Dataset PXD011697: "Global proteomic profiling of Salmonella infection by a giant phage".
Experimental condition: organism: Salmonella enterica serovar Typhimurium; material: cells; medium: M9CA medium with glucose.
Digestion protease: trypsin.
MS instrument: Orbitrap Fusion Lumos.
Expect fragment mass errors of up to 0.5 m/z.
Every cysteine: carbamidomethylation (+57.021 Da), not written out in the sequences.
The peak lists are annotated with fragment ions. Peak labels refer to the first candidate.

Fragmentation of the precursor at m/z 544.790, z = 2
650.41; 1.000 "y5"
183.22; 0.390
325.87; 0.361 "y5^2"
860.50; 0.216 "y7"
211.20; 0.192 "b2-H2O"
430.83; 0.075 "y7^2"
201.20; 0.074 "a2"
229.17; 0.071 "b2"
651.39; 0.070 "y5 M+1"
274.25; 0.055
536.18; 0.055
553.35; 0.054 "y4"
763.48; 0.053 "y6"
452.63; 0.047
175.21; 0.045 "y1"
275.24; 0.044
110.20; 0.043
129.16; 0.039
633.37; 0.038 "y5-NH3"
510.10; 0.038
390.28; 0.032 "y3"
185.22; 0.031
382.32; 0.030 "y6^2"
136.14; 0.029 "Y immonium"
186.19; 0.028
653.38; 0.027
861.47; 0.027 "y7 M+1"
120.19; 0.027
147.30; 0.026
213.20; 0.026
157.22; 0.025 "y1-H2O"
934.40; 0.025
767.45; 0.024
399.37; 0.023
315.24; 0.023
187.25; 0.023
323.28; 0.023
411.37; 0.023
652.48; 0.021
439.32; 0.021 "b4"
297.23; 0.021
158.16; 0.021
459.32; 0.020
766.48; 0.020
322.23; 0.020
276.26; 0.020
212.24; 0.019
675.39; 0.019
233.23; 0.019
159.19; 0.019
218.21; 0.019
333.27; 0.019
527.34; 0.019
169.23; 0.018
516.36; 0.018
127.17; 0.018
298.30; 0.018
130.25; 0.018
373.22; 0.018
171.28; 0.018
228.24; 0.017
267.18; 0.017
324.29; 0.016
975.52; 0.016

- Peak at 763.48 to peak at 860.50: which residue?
  Difference 97.02, in line with proline (P) (residue mass 97.05).

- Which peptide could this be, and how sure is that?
  1. LDPLPYSQR: 0.95
2. LDPIPYSQR: 0.05
These differ only by I and L, which have the same mass.

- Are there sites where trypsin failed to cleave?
  It has none.

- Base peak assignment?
  Assignment for m/z 650.41: y5, i.e. the last 5 residues (PYSQR), charge 1+.

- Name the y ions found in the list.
  y1, y3, y4, y5, y6 and y7.

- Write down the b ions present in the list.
  b2 and b4.